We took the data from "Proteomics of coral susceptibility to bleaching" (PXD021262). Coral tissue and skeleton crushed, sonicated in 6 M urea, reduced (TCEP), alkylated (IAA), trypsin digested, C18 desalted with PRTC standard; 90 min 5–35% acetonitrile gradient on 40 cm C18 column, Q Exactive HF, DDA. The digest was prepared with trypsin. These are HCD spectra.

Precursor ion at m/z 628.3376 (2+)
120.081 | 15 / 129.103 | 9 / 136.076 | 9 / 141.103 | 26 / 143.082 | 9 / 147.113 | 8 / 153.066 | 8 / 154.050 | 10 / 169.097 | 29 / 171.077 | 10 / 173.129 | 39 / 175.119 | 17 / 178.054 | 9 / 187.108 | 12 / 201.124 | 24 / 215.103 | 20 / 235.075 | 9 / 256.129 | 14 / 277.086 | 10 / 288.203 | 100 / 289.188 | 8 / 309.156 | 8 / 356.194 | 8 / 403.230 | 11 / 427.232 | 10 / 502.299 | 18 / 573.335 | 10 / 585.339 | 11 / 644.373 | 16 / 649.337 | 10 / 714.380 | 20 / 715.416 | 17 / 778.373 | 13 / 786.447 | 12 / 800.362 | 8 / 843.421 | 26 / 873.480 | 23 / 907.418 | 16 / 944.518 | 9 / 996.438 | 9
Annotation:
y1	147.113
y3	289.188
y6	502.299
y7	573.335
y8	644.373
y9	715.416
y10	786.447
y11	873.480
y12	944.518
b2	215.103
y1-18	129.103
y2-17	201.124
a2	187.108
int. PAS	256.129
Call: AE(+14.02)PASAAAAAAAAAK
Estimated confidence: highly likely, 90%
Modifications: methylation on E2
Formula: C53H90N16O19
Calculated monoisotopic mass: 1254.6568 Da
Explained intensity: 31%
Bonds covered: 10 of 14
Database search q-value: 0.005
Measured neutral mass: 1254.661 Da